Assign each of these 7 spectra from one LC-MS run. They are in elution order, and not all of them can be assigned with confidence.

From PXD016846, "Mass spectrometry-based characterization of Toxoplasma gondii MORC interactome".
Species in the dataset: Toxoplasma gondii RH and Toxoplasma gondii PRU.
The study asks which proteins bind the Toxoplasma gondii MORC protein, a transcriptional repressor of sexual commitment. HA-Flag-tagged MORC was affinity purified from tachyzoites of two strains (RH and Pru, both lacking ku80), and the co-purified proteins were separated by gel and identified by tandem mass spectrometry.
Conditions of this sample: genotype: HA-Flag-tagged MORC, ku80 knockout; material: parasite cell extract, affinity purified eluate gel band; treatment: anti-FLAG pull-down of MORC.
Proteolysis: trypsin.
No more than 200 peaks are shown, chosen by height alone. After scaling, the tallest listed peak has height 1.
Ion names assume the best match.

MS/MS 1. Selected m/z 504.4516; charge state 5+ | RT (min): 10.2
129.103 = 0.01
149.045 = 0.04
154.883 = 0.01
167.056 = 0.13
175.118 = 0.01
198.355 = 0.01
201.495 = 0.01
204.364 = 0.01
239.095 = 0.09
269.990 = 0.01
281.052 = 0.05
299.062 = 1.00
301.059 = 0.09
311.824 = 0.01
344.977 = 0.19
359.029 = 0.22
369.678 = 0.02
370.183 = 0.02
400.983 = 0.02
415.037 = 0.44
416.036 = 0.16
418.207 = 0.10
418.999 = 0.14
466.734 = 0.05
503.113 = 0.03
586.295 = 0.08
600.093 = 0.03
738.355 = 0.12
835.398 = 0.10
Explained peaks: 175.12 y1, 369.68 y6^2, 418.21 y7^2, 466.73 y8^2, 586.30 b10^2, 738.36 y6, 835.40 y7
Best hit: ATIKDEQRNDVASSAPPPEEAHR (60%) / another sequence or form (40%)
Measured neutral mass: 2517.222 Da

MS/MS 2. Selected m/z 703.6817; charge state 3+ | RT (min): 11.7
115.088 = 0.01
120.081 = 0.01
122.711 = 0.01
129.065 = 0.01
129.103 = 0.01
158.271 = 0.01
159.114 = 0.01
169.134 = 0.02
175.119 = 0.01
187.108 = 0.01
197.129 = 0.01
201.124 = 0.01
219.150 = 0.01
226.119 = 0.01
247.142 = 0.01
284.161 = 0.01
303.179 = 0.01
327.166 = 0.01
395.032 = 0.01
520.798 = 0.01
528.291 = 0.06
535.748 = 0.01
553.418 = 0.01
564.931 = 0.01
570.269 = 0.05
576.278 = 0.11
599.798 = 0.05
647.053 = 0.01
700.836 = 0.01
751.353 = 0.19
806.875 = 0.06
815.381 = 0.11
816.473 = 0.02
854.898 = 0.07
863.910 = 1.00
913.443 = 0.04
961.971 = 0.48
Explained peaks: 129.07 int(AG), 159.11 a2, 169.13 int(VP-CO), 175.12 y1, 187.11 b2, 197.13 int(VP), 226.12 int(PQ), 284.16 b3, 303.18 y3, 327.17 int(PQT), 528.29 y5, 599.80 y11^2, 700.84 y13^2, 751.35 y14^2, 806.88 y15-NH3^2, 815.38 y15^2, 854.90 y16-H2O^2, 863.91 y16^2, 913.44 y9, 961.97 y18^2
Best hit: SVPVPQTSDREAGQEPQGAR (90%)
Precursor mass error: -0.7 ppm
Matched intensity: 91%
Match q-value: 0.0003
Protein's organism: Toxoplasma gondii
Measured neutral mass: 2108.023 Da

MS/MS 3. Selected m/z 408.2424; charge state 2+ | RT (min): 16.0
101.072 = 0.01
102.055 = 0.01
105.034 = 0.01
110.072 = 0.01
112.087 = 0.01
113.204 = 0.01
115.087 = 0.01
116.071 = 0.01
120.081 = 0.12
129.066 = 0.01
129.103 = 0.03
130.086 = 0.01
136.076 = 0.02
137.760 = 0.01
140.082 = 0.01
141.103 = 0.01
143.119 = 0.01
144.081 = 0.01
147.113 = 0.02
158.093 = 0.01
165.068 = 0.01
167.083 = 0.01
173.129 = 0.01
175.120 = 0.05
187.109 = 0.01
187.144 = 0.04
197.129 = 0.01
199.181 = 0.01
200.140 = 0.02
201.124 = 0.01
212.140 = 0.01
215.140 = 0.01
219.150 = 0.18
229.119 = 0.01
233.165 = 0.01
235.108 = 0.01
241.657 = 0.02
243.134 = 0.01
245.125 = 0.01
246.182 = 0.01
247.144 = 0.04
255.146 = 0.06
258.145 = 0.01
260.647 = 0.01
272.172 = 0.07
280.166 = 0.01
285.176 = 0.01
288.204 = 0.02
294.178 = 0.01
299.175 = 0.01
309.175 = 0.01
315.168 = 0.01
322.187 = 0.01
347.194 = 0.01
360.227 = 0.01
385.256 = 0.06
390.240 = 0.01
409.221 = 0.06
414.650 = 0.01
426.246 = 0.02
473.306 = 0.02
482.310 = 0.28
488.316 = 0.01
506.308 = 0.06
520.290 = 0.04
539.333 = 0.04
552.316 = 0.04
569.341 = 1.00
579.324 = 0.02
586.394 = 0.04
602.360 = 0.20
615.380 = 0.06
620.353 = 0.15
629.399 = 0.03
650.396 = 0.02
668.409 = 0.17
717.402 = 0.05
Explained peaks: 112.09 imm(R-NH3), 120.08 imm(F), 158.09 y1-NH3, 175.12 y1, 187.11 int(VS), 219.15 a2, 241.66 y4^2, 247.14 b2, 255.15 y2-NH3, 272.17 y2, 285.18 y5^2, 385.26 y3, 482.31 y4, 552.32 y5-NH3, 569.34 y5, 650.40 y6-H2O, 668.41 y6
Best hit: FVSPLPR (99%)
Precursor mass error: +0.2 ppm
Matched intensity: 64%
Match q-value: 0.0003
Protein's organism: Toxoplasma gondii
Measured neutral mass: 814.470 Da

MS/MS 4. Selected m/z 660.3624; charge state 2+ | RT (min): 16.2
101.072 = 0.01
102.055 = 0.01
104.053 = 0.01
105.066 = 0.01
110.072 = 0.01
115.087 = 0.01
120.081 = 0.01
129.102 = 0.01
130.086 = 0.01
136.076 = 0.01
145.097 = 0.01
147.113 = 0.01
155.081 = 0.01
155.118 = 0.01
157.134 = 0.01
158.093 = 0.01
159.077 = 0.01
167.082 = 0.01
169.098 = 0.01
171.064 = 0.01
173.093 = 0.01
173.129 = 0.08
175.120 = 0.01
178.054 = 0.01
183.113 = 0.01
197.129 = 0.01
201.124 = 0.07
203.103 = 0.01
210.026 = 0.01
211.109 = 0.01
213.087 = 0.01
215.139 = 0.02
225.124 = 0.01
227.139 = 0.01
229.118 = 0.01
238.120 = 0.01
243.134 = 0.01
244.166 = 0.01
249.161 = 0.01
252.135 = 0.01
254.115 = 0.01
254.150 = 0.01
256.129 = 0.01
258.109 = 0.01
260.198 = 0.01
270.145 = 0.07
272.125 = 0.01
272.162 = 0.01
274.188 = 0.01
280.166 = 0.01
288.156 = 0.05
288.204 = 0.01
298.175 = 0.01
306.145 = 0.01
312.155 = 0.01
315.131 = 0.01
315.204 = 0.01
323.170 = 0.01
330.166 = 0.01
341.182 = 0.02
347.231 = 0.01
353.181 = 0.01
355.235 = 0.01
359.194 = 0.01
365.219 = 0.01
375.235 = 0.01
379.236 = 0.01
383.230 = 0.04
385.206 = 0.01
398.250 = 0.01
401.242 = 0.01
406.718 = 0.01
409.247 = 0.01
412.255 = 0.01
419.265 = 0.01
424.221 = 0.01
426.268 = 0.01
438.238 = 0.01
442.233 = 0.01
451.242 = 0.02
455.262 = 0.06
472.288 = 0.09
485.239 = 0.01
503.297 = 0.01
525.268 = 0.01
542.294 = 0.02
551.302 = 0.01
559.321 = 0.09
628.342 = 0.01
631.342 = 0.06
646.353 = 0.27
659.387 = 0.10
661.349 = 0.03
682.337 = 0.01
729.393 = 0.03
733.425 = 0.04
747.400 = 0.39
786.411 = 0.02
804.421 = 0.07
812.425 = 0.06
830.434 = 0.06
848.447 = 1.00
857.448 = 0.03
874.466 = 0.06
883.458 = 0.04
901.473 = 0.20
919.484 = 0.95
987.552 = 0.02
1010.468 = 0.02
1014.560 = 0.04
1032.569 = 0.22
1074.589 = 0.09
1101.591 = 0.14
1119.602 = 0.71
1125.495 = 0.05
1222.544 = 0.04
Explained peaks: 145.10 int(AT-CO), 155.08 int(AT-H2O), 158.09 y1-NH3, 173.09 int(AT), 173.13 a2, 175.12 y1, 183.11 b2-H2O, 201.12 b2, 203.10 int(TT), 254.12 int(SSP-H2O), 254.15 int(SLA-H2O), 270.15 b3-H2O, 272.13 int(SSP), 272.16 int(SLA), 280.17 int(PSL-H2O), 288.16 b3, 288.20 y2, 298.18 int(PSL), 375.24 y3, 383.23 b4-H2O, 385.21 int(SPSL), 401.24 b4, 451.24 y9-H2O^2, 455.26 y4-NH3, 472.29 y4, 542.29 y5-NH3, 551.30 y11-H2O^2, 559.32 y5, 628.34 y6-H2O, 646.35 y6, 729.39 y7-H2O, 747.40 y7, 830.43 b9-H2O, 901.47 y9-H2O, 919.48 y9, 1014.56 y10-H2O, 1032.57 y10, 1101.59 y11-H2O, 1119.60 y11
Best hit: SISLATTSSPSLR (99%)
Precursor mass error: +0.8 ppm
Matched intensity: 65%
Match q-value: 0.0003
Protein's organism: Toxoplasma gondii
Measured neutral mass: 1318.710 Da

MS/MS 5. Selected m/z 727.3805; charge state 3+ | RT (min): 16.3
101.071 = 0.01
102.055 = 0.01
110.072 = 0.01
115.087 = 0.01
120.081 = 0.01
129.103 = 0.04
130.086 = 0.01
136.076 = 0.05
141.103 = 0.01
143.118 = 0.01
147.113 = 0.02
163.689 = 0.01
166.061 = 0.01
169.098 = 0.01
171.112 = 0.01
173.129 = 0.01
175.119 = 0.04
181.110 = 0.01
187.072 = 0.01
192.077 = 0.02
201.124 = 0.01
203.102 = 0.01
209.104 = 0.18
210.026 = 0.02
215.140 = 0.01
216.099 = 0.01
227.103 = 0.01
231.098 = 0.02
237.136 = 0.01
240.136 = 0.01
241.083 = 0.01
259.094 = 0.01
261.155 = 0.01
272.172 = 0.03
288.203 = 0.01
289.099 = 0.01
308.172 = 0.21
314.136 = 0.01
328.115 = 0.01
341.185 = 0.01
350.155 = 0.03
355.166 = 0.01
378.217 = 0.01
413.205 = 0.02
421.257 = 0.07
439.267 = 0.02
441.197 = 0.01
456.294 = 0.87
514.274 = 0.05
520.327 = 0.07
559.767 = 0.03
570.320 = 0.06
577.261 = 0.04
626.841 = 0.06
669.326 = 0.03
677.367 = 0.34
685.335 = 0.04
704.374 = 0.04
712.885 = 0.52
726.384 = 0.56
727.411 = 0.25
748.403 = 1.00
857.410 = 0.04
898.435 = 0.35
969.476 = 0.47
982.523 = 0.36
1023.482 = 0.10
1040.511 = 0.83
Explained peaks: 101.07 imm(Q), 102.06 imm(E), 175.12 y1, 187.07 b2, 216.10 int(SQ), 272.17 y2, 677.37 y13^2, 704.37 y14-NH3^2, 712.89 y14^2, 748.40 y15^2, 898.44 b10, 969.48 b11, 1023.48 b12-NH3, 1040.51 b12
Best hit: ADSQVPSAAAAAGRREGQGKPR (90%)
Precursor mass error: -0.4 ppm
Matched intensity: 53%
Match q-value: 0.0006
Protein's organism: Toxoplasma gondii
Measured neutral mass: 2179.120 Da

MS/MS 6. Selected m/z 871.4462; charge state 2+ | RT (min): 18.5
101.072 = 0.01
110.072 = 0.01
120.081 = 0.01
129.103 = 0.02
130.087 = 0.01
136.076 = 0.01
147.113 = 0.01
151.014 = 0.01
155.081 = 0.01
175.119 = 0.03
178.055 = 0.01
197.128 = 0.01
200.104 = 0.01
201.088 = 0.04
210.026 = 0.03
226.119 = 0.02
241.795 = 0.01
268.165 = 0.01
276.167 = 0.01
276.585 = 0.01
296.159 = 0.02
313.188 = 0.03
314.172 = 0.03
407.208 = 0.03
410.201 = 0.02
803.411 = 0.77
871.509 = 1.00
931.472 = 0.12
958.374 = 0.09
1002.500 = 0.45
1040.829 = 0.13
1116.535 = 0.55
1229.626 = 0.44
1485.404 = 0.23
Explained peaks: 101.07 imm(Q), 175.12 y1, 197.13 int(PV), 200.10 int(AQ), 201.09 b2, 226.12 int(QP), 268.17 int(PVA), 276.17 y2, 296.16 b3-H2O, 313.19 int(LAQ), 314.17 b3, 407.21 y3, 803.41 y7, 931.47 y8, 1002.50 y9, 1116.54 y10, 1229.63 y11
Best hit: EALAQLNAQPVAEMTR (99%)
Precursor mass error: -2.9 ppm
Matched intensity: 61%
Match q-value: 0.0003
Protein's organism: Toxoplasma gondii
Measured neutral mass: 1740.878 Da

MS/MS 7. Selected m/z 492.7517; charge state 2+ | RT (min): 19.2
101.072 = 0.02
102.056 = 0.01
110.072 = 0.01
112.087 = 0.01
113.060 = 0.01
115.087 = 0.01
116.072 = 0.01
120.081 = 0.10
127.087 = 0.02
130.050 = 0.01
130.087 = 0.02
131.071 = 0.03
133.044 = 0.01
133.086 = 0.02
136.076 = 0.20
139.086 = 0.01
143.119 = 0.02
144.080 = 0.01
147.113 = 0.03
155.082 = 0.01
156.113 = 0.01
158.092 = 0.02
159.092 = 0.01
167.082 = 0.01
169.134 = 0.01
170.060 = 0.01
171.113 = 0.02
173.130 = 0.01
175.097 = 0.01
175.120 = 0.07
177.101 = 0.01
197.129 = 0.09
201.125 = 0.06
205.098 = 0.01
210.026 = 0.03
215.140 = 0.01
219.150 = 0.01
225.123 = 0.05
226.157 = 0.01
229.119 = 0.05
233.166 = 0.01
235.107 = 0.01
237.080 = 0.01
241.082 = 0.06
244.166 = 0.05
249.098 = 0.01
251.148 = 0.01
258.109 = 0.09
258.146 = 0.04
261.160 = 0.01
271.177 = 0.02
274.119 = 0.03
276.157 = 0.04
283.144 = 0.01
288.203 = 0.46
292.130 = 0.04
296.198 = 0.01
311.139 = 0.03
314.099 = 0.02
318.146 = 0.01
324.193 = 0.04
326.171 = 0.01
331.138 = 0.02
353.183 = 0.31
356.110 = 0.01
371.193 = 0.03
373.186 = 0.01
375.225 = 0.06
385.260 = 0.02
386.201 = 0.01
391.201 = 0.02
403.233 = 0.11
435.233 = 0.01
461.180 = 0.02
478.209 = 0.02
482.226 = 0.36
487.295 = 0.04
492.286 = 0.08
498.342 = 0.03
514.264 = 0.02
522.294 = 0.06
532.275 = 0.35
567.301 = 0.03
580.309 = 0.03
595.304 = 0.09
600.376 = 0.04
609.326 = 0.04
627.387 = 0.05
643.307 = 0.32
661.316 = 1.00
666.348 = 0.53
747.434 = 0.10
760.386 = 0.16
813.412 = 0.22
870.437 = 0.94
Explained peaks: 101.07 imm(Q), 102.06 imm(E), 112.09 imm(R-NH3), 158.09 y1-NH3, 175.12 y1, 197.13 a2, 225.12 b2, 271.18 y2-NH3, 288.20 y2, 296.20 a3, 324.19 b3, 386.20 y3-NH3, 403.23 y3, 514.26 y4-H2O, 532.28 y4, 643.31 y5-H2O, 661.32 y5, 760.39 y6
Best hit: [Gln->pyro-Glu]-QIVEEDLR (99%)
Precursor mass error: -3.6 ppm
Matched intensity: 39%
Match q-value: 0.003
Protein's organism: Toxoplasma gondii
Measured neutral mass: 983.489 Da
Probable co-eluting peptide: IGFGSFVEK, charge 2, m/z 492.26; its peaks: 147.11 y1, 171.11 b2, 276.16 y2, 375.23 y3, 522.29 y4, 609.33 y5, 666.35 y6, 813.41 y7, 870.44 y8